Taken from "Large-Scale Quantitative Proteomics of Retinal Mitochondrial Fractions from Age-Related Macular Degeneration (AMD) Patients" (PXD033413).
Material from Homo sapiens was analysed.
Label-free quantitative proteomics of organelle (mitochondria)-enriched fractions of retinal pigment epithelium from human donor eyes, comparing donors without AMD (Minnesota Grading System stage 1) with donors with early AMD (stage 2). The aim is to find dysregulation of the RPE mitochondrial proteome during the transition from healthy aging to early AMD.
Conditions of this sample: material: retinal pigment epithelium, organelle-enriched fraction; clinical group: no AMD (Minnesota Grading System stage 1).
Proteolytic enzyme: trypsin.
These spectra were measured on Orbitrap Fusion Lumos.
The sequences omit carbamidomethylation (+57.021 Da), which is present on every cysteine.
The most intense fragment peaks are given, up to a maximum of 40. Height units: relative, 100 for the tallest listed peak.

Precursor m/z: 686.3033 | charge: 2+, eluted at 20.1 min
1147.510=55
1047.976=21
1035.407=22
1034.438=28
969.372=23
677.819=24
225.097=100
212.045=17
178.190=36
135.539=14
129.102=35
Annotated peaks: 129.102 [y1-18]; 225.097 [b2]; 969.372 [b8]; 1034.438 [y8]; 1147.510 [y9]
Potential peptides:
#1 SHLDEEEEQQK: fairly confident
PTMs: none
Elemental formula: C55H86N16O25
Theoretical neutral mass: 1370.5950 Da
Mass error: -2.2 ppm
Cleavages seen: 3 of 10
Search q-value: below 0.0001
Protein match: Phosducin-like protein (PDCL, Q13371)
Taxon: Homo sapiens
Order not shown by the fragments: S1-H2, D4-E8, Q9-K11